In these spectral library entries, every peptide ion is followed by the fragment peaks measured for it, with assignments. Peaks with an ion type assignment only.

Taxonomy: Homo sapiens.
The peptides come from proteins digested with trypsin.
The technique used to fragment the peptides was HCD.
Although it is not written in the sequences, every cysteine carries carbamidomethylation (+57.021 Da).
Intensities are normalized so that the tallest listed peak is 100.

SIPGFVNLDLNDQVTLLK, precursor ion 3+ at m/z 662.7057
-----
120.081; 3 <imm(F)>
129.103; 3 <y1-H2O+>
130.087; 7 <y1-NH3+>
147.113; 20 <y1+>
155.082; 4 <PG internal>
173.129; 94 <a2+>
201.124; 37 <b2+>
228.135; 8 <NL internal>
229.118; 7 <LD internal>
230.077; 3 <ND internal>
260.197; 15 <y2+>
302.151; 11 <PGF internal>
343.162; 8 <NLD internal>
373.282; 11 <y3+>
401.219; 21 <PGFV internal>
458.189; 3 <DLND internal>
465.768; 8 <y8++>
474.330; 29 <y4+>
513.798; 3 <y9-NH3++>
515.262; 23 <PGFVN internal>
522.311; 7 <y9++>
573.399; 20 <y5+>
583.322; 3 <b6-H2O+>
601.340; 3 <b6+>
628.346; 20 <PGFVNL internal>
698.353; 6 <b7-NH3+>
701.457; 16 <y6+>
715.382; 3 <b7+>
799.457; 3 <y7-NH3+>
816.484; 31 <y7+>
828.466; 3 <b8+>
884.489; 3 <y16-H2O++>
884.983; 12 <y16-NH3++>
893.494; 100 <y16++>
913.503; 10 <y8-NH3+>
930.528; 40 <y8+>
943.495; 4 <b9+>
1026.589; 5 <y9-NH3+>
1043.616; 12 <y9+>
1141.610; 4 <y10-NH3+>
1158.642; 14 <y10+>
1271.723; 3 <y11+>
-----
Confidence: confident, 99%